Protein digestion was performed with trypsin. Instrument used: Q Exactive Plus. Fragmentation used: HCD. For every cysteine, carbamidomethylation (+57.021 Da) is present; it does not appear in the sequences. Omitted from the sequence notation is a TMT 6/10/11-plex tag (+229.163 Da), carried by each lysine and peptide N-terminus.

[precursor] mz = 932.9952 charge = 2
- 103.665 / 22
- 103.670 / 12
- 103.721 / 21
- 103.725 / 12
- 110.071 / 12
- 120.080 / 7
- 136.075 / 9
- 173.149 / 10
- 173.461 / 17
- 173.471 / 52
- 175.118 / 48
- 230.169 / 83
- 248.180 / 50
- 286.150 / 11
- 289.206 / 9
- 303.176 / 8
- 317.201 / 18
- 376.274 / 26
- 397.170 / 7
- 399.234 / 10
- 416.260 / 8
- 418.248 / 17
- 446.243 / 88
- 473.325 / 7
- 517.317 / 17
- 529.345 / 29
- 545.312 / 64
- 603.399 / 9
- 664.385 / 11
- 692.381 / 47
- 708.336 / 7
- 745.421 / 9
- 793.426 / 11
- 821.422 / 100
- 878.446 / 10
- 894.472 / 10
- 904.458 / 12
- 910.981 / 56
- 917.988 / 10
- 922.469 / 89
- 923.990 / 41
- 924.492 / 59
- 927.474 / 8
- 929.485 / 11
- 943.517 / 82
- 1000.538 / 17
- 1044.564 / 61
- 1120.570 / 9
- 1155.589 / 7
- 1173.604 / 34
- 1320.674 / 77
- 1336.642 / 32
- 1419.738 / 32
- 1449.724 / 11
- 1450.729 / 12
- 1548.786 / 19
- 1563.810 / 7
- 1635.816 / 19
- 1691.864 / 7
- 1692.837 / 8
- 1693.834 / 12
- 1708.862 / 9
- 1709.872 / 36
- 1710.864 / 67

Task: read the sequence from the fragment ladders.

Precursor m/z = 932.9952, charge = 2+, neutral mass = 1863.976 Da.

y ions read from the C-terminal end; the starting point is water plus a proton (19.018):
y1 175.118: +156.100 = R
y2 303.176: +128.058 = Q
y3 416.260: +113.084 = L/I
y4 529.345: +113.085 = L/I
y6 745.421: +216.076 = perhaps D + T, or E + S (order unknown)
y8 943.517: +198.096 = perhaps P + T (order unknown)
y9 1044.564: +101.047 = T
y10 1173.604: +129.040 = E
y11 1320.674: +147.070 = F
y12 1419.738: +99.064 = V
y13 1548.786: +129.048 = E
Intact peptide (MH+) less the final y ion: 316.20 = S with the terminal +229.16

Beginning at a proton (1.007), read the b ions from the N-terminus:
b1 317.201: +316.194 = S with the terminal +229.16
b2 446.243: +129.042 = E
b3 545.312: +99.069 = V
b4 692.381: +147.069 = F
b5 821.422: +129.041 = E
b6 922.469: +101.047 = T
b8 1120.570: +198.101 = perhaps P + T (order unknown)
b10 1336.642: +216.072 = perhaps D + T, or E + S (order unknown)
b11 1449.724: +113.082 = L/I
What remains between the final b ion and the whole peptide (MH+, less water)? 397.25 = unidentified residues

What the steps support is SEVFET<gap 198.101><gap 216.072>LLQR; they leave the rest open. Read L as L or I.

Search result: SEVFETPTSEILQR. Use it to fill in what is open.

198.101 Da is PT, whose residues add up to 198.100.
216.072 Da is SE, whose residues add up to 216.075.
Total: 1863.978 Da calculated, 1863.976 Da from the precursor.

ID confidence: near certain
Fragment annotation: 821.422 b5; 922.469 b6; 446.243 b2; 230.169 cleaved tag; 943.517 y8; 1320.674 y11; 545.312 b3; 1044.564 y9; 924.492 precursor-H2O++ M+1; 175.118 y1; 692.381 b4; 923.990 precursor-H2O++; 1173.604 y10; 1336.642 b10; 1419.738 y12; 529.345 y4; 1548.786 y13; 317.201 b1; 517.317 a3; 418.248 a2; 1450.729 b11 M+1; 904.458 b6-H2O; 664.385 a4; 1449.724 b11; 793.426 a5; 286.150 y2-NH3; 399.234 y3-NH3; 894.472 a6; 745.421 y6; 1120.570 b8; 289.206 a1; 303.176 y2; 416.260 y3; 1155.589 y10-H2O; 120.080 imm. F